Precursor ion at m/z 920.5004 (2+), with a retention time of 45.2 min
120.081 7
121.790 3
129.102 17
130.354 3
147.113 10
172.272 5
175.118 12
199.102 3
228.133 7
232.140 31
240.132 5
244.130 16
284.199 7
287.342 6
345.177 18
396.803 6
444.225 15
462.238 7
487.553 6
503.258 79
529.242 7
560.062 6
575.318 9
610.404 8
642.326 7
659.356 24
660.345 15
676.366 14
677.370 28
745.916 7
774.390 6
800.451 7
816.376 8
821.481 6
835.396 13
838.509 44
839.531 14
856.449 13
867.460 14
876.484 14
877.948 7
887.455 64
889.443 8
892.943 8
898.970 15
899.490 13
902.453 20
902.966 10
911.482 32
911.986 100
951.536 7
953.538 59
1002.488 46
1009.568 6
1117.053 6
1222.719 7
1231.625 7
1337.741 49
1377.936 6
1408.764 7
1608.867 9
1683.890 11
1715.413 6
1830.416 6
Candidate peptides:
1) RVQLILDDLGVDAAEGR (99%)
Formula: C78H134N24O27 | Calculated monoisotopic mass: 1838.9850 Da | Mass error: +0.7 ppm | Share of listed intensity explained: 56% | Bond coverage: 9 of 16 | Precursor neutral mass: 1838.986 Da
Assignments:
y1 175.118
y2 232.140
y5 503.258
y9 887.455
y9^2 444.225
y10 1002.488
y16 1683.890
b5 610.404
b7 838.509
b8 953.538
b11 1222.719
b12 1337.741
b13 1408.764
b15 1608.867
b7-NH3 821.481
precursor-H2O^2 911.482
precursor-NH3^2 911.986
int. VQ 228.133

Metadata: Recorded for this sample: run type: standard. The technique used to fragment the peptides was HCD. The sample consists of synthetic peptides.